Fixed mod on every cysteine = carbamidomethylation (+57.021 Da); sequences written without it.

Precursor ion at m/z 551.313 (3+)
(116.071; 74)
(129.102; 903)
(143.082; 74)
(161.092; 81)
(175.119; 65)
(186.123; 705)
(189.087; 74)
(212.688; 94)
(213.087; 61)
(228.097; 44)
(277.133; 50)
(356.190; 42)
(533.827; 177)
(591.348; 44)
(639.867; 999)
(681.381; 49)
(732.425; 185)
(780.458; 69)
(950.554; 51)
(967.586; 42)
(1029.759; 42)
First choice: STGKPDVAVVVNRGPR (90%)
Modified residues: none
Molecular formula: C70H122N24O22
Intensity explained: 66%
Bond coverage: 5 of 15
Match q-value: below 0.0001
Source protein: Arginine biosynthesis bifunctional protein ArgJ (argJ, A0AAJ6AQ81)
Protein positions: 20-35
Order not fixed by the main ion series: S1-T2, G3-K4, P5-D6, A8-P15
Fragment matches: {"639.87": "y12++", "186.12": "internal-GK", "732.43": "y14++", "533.83": "y10++", "161.09": "a2", "189.09": "b2", "175.12": "y1", "213.09": "internal-PD", "950.55": "y9-NH3", "681.38": "y6-NH3", "228.10": "b3-H2O", "967.59": "y9", "356.19": "b4-H2O"}

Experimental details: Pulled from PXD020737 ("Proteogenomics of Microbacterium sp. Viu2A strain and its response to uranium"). Species of origin: Microbacterium sp. The sample: strain: Viu2A. Enzymatic digestion was performed using trypsin. The spectra were recorded on Q Exactive HF.